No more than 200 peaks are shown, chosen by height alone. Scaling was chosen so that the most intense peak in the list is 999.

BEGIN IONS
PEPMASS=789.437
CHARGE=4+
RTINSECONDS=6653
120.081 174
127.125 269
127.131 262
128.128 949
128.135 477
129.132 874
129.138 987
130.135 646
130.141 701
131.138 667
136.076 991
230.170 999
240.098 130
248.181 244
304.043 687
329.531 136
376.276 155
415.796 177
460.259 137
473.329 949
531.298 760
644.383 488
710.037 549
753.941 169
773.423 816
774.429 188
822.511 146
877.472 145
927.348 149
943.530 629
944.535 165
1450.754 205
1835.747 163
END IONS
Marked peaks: y1 (376.28) | y2 (473.33) | y3++ (415.80) | y8++ (753.94) | b2 (460.26) | b3 (531.30) | b4 (644.38) | b5 (773.42) | b7 (943.53) | immonium F (120.08) | immonium Y (136.08) | intact tag (230.17) | tag reporter (127.13) | tag reporter (127.13) | tag reporter (128.13) | tag reporter (128.14) | tag reporter (129.13) | tag reporter (129.14) | tag reporter (130.14) | tag reporter (130.14) | tag reporter (131.14) | b5 M+1 (774.43) | b7 M+1 (944.54)
Call: (+229.16)-ETAIELGYLTAEQFDEWVK(+229.16)PK(+229.16)
Conf.: 90%
Mods: a TMT 6/10/11-plex tag on the N-terminus, a TMT 6/10/11-plex tag on K19 and a TMT 6/10/11-plex tag on K21
Calculated mass: 3153.7207 Da
Backbone bonds with an ion: 9 of 20

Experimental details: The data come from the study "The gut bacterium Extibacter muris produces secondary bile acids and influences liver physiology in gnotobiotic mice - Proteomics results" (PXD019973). The sample was obtained from Mus musculus. Conditions of this sample: material: liver. Enzyme: trypsin. Recorded on Q Exactive HF.